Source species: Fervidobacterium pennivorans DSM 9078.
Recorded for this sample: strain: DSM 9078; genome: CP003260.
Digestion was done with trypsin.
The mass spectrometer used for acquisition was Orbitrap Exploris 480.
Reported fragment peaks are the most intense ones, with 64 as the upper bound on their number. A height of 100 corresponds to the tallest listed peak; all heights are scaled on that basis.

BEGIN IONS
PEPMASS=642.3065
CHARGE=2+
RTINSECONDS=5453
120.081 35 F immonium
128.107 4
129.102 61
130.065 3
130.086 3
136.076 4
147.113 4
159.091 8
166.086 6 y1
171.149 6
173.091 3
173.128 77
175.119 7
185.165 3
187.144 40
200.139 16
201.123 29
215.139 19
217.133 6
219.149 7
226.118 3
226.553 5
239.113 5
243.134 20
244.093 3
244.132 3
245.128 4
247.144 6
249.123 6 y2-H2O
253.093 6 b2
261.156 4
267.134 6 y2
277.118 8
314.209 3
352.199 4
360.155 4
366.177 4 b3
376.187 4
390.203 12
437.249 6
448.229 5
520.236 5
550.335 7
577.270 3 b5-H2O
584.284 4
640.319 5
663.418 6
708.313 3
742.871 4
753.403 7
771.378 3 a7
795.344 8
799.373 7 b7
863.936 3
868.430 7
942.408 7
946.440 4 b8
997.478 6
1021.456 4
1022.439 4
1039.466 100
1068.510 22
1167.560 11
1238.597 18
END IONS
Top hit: DHIQTGFFATF
How sure: 80%
Close rivals: other, probability 20%
Neutral mass: 1282.598 Da